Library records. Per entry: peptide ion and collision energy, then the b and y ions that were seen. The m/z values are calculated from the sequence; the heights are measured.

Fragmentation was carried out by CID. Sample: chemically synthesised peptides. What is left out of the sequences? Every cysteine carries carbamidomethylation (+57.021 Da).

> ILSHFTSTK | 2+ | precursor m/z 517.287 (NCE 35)
pk 226.137 1 b4^2+ / pk 227.175 12 b2 / pk 248.160 2 y2 / pk 314.207 4 b3 / pk 335.193 4 y3 /
pk 360.687 9 y6^2+ / pk 404.203 75 y7^2+ / pk 436.240 9 y4 / pk 444.235 2 b8^2+ / pk 451.266 7 b4 /
pk 460.745 44 y8^2+ / pk 583.309 16 y5 / pk 598.335 5 b5 / pk 699.382 4 b6 / pk 720.367 14 y6 /
pk 786.414 2 b7 / pk 807.400 100 y7 / pk 887.462 5 b8 / pk 920.484 6 y8

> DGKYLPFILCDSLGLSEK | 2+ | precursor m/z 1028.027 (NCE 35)
pk 363.187 2 y3 / pk 464.214 9 b4 / pk 533.293 4 y5 / pk 577.298 27 b5 / pk 646.377 2 y6 /
pk 733.409 10 y7 / pk 739.882 3 y13^2+ / pk 796.424 1 y14^2+ / pk 821.419 3 b7 / pk 848.436 4 y8 /
pk 934.503 10 b8 / pk 942.003 5 y16^2+ / pk 970.514 29 y17^2+ / pk 1008.467 12 y9 / pk 1047.587 4 b9 /
pk 1121.551 23 y10 / pk 1207.618 2 b10 / pk 1234.635 7 y11 / pk 1322.645 7 b11 / pk 1381.703 4 y12 /
pk 1478.756 100 y13 / pk 1522.761 2 b13 / pk 1591.840 14 y14 / pk 1692.867 3 b15 / pk 1754.903 6 y15

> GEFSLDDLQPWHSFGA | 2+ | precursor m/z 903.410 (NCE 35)
pk 421.172 1 b4 / pk 518.236 4 y5 / pk 534.256 2 b5 / pk 649.283 3 b6 / pk 704.315 1 y6 /
pk 713.325 1 b12^2+ / pk 736.844 2 y13^2+ / pk 756.841 2 b13^2+ / pk 764.310 4 b7 / pk 801.368 100 y7 /
pk 810.378 7 y14^2+ / pk 830.376 31 b14^2+ / pk 858.886 5 b15^2+ / pk 874.899 1 y15^2+ / pk 877.394 14 b8 /
pk 929.426 6 y8 / pk 1005.452 47 b9 / pk 1042.510 4 y9 / pk 1157.537 5 y10 / pk 1272.564 8 y11 /
pk 1288.584 3 b11 / pk 1385.648 1 y12 / pk 1425.643 3 b12 / pk 1472.680 1 y13 / pk 1512.675 2 b13

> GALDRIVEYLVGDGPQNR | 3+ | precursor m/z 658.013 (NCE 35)
pk 289.162 2 y2 / pk 372.175 3 y7^2+ / pk 421.709 8 y8^2+ / pk 478.251 1 y9^2+ / pk 509.272 13 b9^2+ /
pk 514.273 17 y4 / pk 559.783 2 y10^2+ / pk 565.814 57 b10^2+ / pk 571.295 20 y5 / pk 615.348 100 b11^2+ /
pk 626.362 1 b6 / pk 643.859 31 b12^2+ / pk 686.322 16 y6 / pk 701.372 30 b13^2+ / pk 725.430 16 b7 /
pk 729.883 28 b14^2+ / pk 743.343 58 y7 / pk 842.411 20 y8 / pk 854.473 3 b8 / pk 899.460 3 b17^2+ /
pk 1017.536 6 b9 / pk 1130.620 10 b10 / pk 1229.689 2 b11

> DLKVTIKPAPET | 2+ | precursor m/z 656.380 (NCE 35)
pk 229.118 1 b2 / pk 346.161 25 y3 / pk 357.213 10 b3 / pk 417.198 1 y4 / pk 428.742 2 y8^2+ /
pk 456.282 44 b4 / pk 483.803 1 b9^2+ / pk 514.251 27 y5 / pk 532.329 3 b10^2+ / pk 542.324 40 y10^2+ /
pk 557.329 12 b5 / pk 596.850 23 b11^2+ / pk 598.866 80 y11^2+ / pk 642.346 30 y6 / pk 670.413 18 b6 /
pk 755.430 21 y7 / pk 798.508 13 b7 / pk 856.477 100 y8 / pk 895.561 1 b8 / pk 955.546 78 y9 /
pk 966.598 31 b9 / pk 1083.641 4 y10 / pk 1192.694 1 b11

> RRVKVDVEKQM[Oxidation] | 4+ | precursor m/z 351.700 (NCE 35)
pk 166.053 6 y1 / pk 252.161 46 b6^3+ / pk 270.690 4 b4^2+ / pk 276.128 66 y4^2+ / pk 285.184 27 b7^3+ /
pk 294.112 5 y2 / pk 313.210 7 b2 / pk 320.224 10 b5^2+ / pk 325.663 13 y5^2+ / pk 328.198 17 b8^3+ /
pk 331.508 100 y8^3+ / pk 370.896 5 b9^3+ / pk 377.738 59 b6^2+ / pk 412.278 1 b3 / pk 413.582 13 b10^3+ /
pk 422.207 26 y3 / pk 427.272 21 b7^2+ / pk 432.710 7 y7^2+ / pk 491.793 10 b8^2+ / pk 551.249 18 y4 /
pk 555.841 9 b9^2+ / pk 650.318 6 y5

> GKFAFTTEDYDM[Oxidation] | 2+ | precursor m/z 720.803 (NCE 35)
pk 281.080 19 y2 / pk 333.192 8 b3 / pk 377.200 1 b7^2+ / pk 404.229 27 b4 / pk 441.721 2 b8^2+ /
pk 444.144 16 y3 / pk 499.235 5 b9^2+ / pk 551.298 71 b5 / pk 559.170 29 y4 / pk 580.767 8 b10^2+ /
pk 638.280 27 b11^2+ / pk 652.345 45 b6 / pk 688.213 44 y5 / pk 692.292 5 y11^2+ / pk 753.393 22 b7 /
pk 789.261 58 y6 / pk 882.436 42 b8 / pk 890.308 100 y7 / pk 997.463 31 b9 / pk 1037.377 44 y8 /
pk 1108.414 22 y9 / pk 1160.526 40 b10 / pk 1255.482 11 y10 / pk 1275.553 44 b11

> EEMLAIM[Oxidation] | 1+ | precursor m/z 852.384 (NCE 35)
pk 279.137 12 y2 / pk 350.174 15 y3 / pk 390.133 5 b3 / pk 463.258 10 y4 / pk 503.217 4 b4 /
pk 574.254 53 b5 / pk 594.299 15 y5 / pk 687.338 100 b6

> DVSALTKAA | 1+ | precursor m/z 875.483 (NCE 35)
pk 289.187 3 y3 / pk 373.172 8 b4 / pk 390.235 8 y4 / pk 486.256 17 b5 / pk 503.319 4 y5 /
pk 574.356 3 y6 / pk 587.304 31 b6 / pk 661.388 7 y7 / pk 715.398 12 b7 / pk 760.456 12 y8 /
pk 786.436 100 b8